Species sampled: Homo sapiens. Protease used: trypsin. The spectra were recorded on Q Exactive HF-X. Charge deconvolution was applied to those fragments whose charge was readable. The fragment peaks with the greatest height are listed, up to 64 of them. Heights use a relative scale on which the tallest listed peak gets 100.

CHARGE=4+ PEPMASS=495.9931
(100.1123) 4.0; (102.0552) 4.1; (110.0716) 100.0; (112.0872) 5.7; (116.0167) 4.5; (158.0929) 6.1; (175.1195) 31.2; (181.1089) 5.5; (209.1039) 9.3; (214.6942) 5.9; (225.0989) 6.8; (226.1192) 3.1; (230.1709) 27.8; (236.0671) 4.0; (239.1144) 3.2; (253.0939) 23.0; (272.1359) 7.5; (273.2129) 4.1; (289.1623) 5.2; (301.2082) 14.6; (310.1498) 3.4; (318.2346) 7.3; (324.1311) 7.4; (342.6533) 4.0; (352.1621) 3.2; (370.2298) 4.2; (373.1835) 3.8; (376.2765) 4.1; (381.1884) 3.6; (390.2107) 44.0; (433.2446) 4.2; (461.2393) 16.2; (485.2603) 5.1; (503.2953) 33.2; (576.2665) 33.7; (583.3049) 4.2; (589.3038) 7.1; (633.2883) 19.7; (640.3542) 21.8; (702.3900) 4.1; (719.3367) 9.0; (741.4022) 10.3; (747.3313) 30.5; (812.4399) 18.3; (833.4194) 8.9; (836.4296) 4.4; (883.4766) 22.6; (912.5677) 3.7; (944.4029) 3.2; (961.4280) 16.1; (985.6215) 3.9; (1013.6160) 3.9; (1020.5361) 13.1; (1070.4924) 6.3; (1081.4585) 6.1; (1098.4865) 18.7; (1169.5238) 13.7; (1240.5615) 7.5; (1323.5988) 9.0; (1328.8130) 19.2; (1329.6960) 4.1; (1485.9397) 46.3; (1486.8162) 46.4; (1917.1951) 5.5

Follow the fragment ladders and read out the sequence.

The uncharged mass of the precursor at m/z 495.9931 (4+) is 1979.943 Da.

y series from the C-terminal end, starting value H2O + H+ (19.018):
y1 175.1195: +156.1017 = R
y2 289.1623: +114.0428 = N
y3 390.2107: +101.0484 = T
y4 503.2953: +113.0846 = L/I
y5 640.3542: +137.0589 = H
y6 741.4022: +101.0480 = T
y7 812.4399: +71.0377 = A
y8 883.4766: +71.0367 = A
y9 1020.5361: +137.0595 = H
MH+ exceeds the last y ion by 960.41, corresponding to a gap that this step does not resolve

b series read N-terminus first; origin at a proton (1.007):
b1 301.2082: +300.2009 = A with the terminal +229.16
b2 461.2393: +160.0311 = C(+57.02)
b3 576.2665: +115.0272 = D
b4 633.2883: +57.0218 = G
b5 747.3313: +114.0430 = N
b7 961.4280: +214.0967 = possibly D + V
b8 1098.4865: +137.0585 = H
b9 1169.5238: +71.0373 = A
b10 1240.5615: +71.0377 = A

Together the steps give [TMT6plex]-AC[Carbamidomethyl]DGN{214.0967}HAATHLTNR, with each open stretch written as its mass. Each L may be isoleucine.

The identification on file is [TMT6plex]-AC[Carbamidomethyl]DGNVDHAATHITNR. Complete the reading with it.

214.0967 = VD (calculated 214.095)
Total: 1979.943 Da calculated, 1979.943 Da from the precursor.

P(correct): 99%
Peaks accounted for: 110.0716 is H immonium, 112.0872 is R-NH3 immonium, 158.0929 is y1-NH3, 175.1195 is y1, 181.1089 is HA-CO internal, 209.1039 is HA internal, 225.0989 is DH-CO internal, 230.1709 is intact tag, 239.1144 is TH internal, 253.0939 is DH internal, 272.1359 is y2-NH3, 273.2129 is a1, 289.1623 is y2, 301.2082 is b1, 310.1498 is ATH internal, 324.1311 is DHA internal, 352.1621 is VDH internal, 373.1835 is y3-NH3, 381.1884 is HAAT internal, 390.2107 is y3, 433.2446 is a2, 461.2393 is b2, 503.2953 is y4, 576.2665 is b3, 633.2883 is b4, 640.3542 is y5, 719.3367 is a5, 741.4022 is y6, 747.3313 is b5, 812.4399 is y7, 883.4766 is y8, 944.4029 is b7-NH3, 961.4280 is b7, 1020.5361 is y9, 1070.4924 is a8, 1081.4585 is b8-NH3, 1098.4865 is b8, 1169.5238 is b9, 1240.5615 is b10, 1323.5988 is b11-H2O